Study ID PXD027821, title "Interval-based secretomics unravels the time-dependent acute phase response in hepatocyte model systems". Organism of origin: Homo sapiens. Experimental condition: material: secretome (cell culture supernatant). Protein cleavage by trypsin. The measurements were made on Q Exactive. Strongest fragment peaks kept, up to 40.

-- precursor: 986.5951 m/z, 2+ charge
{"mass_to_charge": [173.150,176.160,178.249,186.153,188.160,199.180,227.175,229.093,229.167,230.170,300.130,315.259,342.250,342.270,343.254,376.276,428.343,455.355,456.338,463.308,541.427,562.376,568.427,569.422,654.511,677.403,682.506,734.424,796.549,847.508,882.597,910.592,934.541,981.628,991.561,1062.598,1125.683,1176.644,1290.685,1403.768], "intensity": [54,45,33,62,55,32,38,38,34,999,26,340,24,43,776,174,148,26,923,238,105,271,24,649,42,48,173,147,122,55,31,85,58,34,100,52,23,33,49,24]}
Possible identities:
1. (+229.16)-LLLINNAGSLGDVSK(+229.16), 99%
Modifications: a TMT 6/10/11-plex tag on the N-terminus and a TMT 6/10/11-plex tag on K15; Monoisotopic mass: 1971.1770 Da; Precursor mass error: -0.7 ppm; Bonds covered: 14 of 14; Source protein: Sepiapterin reductase (SPR, P35270); Protein positions: 95-109; Organism: Homo sapiens; Observed mass: 1971.176 Da; Residues whose order the peaks leave open: none
Ions assigned:
  199.180 LL-28 internal
  227.175 LL internal
  229.093 NN internal
  230.170 tag ion
  300.130 NNA internal
  315.259 a1
  343.254 b1
  376.276 y1
  428.343 a2
  456.338 b2
  463.308 y2
  541.427 a3
  562.376 y3
  569.422 b3
  654.511 a4
  677.403 y4
  682.506 b4
  734.424 y5
  796.549 b5
  847.508 y6
  882.597 a6
  910.592 b6
  934.541 y7
  981.628 b7
  991.561 y8
  1062.598 y9
  1125.683 b9
  1176.644 y10
  1290.685 y11
  1403.768 y12